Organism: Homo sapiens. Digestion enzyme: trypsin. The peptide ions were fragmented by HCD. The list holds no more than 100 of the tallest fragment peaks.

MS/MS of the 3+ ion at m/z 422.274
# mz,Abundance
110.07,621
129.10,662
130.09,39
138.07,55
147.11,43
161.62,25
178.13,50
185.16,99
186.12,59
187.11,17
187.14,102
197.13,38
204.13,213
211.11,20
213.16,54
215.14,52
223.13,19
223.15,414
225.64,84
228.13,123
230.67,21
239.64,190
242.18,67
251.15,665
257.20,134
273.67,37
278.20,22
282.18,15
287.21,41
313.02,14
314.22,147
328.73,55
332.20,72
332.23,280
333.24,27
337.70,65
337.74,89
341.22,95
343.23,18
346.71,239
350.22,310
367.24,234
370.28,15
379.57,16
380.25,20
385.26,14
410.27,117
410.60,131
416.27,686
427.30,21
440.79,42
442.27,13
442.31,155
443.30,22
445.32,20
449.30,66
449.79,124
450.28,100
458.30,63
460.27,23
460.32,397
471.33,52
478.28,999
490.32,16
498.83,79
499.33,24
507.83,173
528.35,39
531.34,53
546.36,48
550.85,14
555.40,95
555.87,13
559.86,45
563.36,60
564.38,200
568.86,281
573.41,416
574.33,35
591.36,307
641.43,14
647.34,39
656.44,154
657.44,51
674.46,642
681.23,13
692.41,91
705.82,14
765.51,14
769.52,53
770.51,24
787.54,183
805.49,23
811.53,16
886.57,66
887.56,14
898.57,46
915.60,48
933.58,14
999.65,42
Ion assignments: y1 = 147.11 | y2 = 204.13 | y3 = 332.23 | y4 = 460.32 | y4^2 = 230.67 | y5 = 573.41 | y5^2 = 287.21 | y7 = 787.54 | y8 = 915.60 | y8^2 = 458.30 | y9^2 = 507.83 | y10^2 = 564.38 | b2 = 251.15 | b3 = 350.22 | b4 = 478.28 | b4^2 = 239.64 | b5 = 591.36 | b6 = 692.41 | b6^2 = 346.71 | b7 = 805.49 | b8 = 933.58 | b9^2 = 531.34 | b10^2 = 559.86 | y1-H2O = 129.10 | y1-NH3 = 130.09 | y2-H2O = 186.12 | y2-NH3 = 187.11 | y3-H2O = 314.22 | y4-H2O = 442.31 | y6-H2O = 656.44 | y6-H2O^2 = 328.73 | y7-H2O = 769.52 | y7-NH3 = 770.51 | y7-H2O^2 = 385.26 | y8-NH3 = 898.57 | y8-H2O^2 = 449.30 | y8-NH3^2 = 449.79 | y9-H2O^2 = 498.83 | y10-NH3^2 = 555.87 | b4-H2O = 460.27 | b5-NH3 = 574.33 | b6-H2O^2 = 337.70 | b10-H2O^2 = 550.85 | a2 = 223.15 | a4 = 450.28 | a5 = 563.36 | p-H2O^3 = 416.27 | internal LV-CO = 185.16 | internal IT-CO = 187.14 | internal IT-H2O = 197.13 | internal LV = 213.16 | internal IT = 215.14 | internal VQ = 228.13 | internal IK = 242.18 | internal KK = 257.20 | internal LVQ = 341.22 | internal TIK = 343.23 | internal IKK = 370.28 | internal IKKG = 427.30 | internal VQIT = 442.27 | internal TIKK = 471.33 | imm H = 110.07
Assignment: HLVQITIKKGK
Conf.: 0.99
Alternatives: nothing close
Mods: none; Molecular formula: C58H105N17O14; Calculated mass: 1263.8027 Da; Protein match: Translation initiation factor IF-3, mitochondrial (MTIF3, Q9H2K0); Species: Homo sapiens; Observed mass: 1263.800 Da; Order not shown by the fragments: none